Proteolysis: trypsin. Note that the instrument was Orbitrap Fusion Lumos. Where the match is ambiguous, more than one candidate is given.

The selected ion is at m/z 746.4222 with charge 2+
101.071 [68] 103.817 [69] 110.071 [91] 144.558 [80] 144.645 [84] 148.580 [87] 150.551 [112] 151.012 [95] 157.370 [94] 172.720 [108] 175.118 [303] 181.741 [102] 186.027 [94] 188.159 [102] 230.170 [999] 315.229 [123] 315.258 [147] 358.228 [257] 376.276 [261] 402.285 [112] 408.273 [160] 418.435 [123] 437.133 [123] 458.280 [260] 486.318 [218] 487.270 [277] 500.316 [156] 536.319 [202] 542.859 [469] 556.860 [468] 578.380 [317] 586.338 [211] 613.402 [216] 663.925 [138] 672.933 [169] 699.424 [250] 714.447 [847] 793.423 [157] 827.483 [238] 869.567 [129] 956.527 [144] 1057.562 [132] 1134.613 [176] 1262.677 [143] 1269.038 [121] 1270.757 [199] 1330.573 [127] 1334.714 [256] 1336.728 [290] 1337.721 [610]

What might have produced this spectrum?
#1 [+229.1629]-QEVLQETFIR - firm

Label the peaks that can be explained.
* 101.071 = imm(Q)
* 175.118 = y1
* 230.170 = intact tag
* 358.228 = b1
* 487.270 = b2
* 536.319 = y4
* 586.338 = b3
* 699.424 = b4
* 793.423 = y6
* 827.483 = b5
* 956.527 = b6
* 1057.562 = b7
* 1134.613 = y9

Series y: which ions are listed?
y1, y4, y6 and y9.

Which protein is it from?
Dmx like 2 (DMXL2, A0A8P0SJL6), residues 2621 to 2630 (shared; other genes: 9).

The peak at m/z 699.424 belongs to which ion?
For m/z 699.424, the assignment is b4: the first 4 residues (QEVL), charge 1+.

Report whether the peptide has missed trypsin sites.
None present.